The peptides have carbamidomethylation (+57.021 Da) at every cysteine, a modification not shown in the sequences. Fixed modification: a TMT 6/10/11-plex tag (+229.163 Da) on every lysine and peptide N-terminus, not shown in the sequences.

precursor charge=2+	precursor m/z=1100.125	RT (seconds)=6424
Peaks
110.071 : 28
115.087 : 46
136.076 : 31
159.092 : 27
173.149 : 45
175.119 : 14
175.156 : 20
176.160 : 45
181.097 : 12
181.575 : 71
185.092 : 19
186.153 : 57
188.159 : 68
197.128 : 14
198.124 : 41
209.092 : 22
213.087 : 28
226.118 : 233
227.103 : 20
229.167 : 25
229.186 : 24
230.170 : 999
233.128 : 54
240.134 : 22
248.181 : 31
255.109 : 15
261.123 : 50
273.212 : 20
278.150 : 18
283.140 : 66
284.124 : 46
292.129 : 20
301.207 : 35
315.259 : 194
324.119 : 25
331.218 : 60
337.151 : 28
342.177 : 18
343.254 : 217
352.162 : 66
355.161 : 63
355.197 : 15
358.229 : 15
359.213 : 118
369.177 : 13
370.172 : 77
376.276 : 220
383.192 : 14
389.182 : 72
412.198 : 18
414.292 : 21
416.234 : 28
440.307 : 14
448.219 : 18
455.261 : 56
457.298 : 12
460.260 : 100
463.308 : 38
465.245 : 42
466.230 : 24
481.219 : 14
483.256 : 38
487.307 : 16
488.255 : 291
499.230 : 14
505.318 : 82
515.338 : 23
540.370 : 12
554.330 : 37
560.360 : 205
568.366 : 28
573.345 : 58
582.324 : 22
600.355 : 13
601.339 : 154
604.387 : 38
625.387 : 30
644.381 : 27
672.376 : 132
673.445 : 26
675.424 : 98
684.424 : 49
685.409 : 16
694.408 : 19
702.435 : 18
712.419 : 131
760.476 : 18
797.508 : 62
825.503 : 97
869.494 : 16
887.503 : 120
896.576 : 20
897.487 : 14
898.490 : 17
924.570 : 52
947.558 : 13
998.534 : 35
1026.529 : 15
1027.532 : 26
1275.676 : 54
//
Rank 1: LPQGSLVPYQPDAVEK (0.99)
Calculated mass: 2198.2353 Da
Intensity explained: 49%
Species: Mus musculus
Residues the ladder does not order: P8-Q10, P11-D12
Identified fragments: y1 376.276; y2 505.318; y3 604.387; y4 675.424; y6 887.503; y9 1275.676; b1 343.254; b2 440.307; b3 568.366; b4 625.387; b5 712.419; b6 825.503; b7 924.570; y2-H2O 487.307; y6-H2O 869.494; y7-NH3 998.534; b5-H2O 694.408; a1 315.259; a3 540.370; a5 684.424; a6 797.508; a7 896.576; internal-PQG 283.140; internal-PDA 284.124; internal-PQGS 370.172; internal-PDAV 383.192; internal-PYQ 389.182; internal-PQGSL 483.256; internal-PQGSLV 582.324; immonium Y 136.076; whole tag 230.170
Probable second peptide in the scan: EELAPQEPQWSLPSK, charge 2, m/z 1099.10; its peaks: y2 463.308; b2 488.255; y3 560.360; b3 601.339; b4 672.376; y4 673.445; y5 760.476; b6 897.487; b7 1026.529

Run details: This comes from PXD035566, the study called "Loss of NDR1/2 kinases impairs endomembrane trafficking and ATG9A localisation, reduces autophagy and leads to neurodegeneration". Species of origin: Mus musculus. Conditions of this sample: strain: C57BL/6J background; material: hippocampus; time: postnatal day 20; extract: total proteome (phospho-enrichment flow-through), high-pH reversed-phase fraction; tmt mix: 5 control and 5 Ndr1/2 double knockout hippocampi; fraction: high-pH fraction 4. Enzymatic digestion was performed using trypsin. MS/MS on Orbitrap Eclipse, fragmentation by HCD.